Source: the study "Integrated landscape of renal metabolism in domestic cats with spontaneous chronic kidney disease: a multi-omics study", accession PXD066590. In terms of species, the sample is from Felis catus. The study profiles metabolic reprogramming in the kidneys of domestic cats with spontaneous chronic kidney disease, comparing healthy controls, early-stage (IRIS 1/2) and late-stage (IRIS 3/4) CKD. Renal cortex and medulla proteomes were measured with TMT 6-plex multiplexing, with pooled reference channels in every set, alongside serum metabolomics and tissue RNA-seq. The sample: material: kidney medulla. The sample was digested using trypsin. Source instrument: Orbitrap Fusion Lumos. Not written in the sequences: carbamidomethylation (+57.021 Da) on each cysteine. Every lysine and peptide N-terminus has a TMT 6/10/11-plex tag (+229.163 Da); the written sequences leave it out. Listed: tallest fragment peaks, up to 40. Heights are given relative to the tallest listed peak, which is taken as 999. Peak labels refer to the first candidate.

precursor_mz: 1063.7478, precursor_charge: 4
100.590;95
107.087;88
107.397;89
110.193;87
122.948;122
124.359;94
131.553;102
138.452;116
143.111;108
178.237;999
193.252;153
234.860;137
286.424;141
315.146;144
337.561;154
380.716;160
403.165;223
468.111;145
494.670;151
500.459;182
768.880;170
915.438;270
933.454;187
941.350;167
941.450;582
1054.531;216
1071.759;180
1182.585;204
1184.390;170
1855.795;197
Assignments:
941.450  y9
1054.531  y10 +L
1182.585  y11 +Q
933.454  b6
915.438  b6-H2O
403.165  internal CLE
Peptide matches:
1. WDVDTSWQCLEYYAGLAGSMAGEHIQLPGGSFGYTR | weak
Measured neutral mass: 4250.962 Da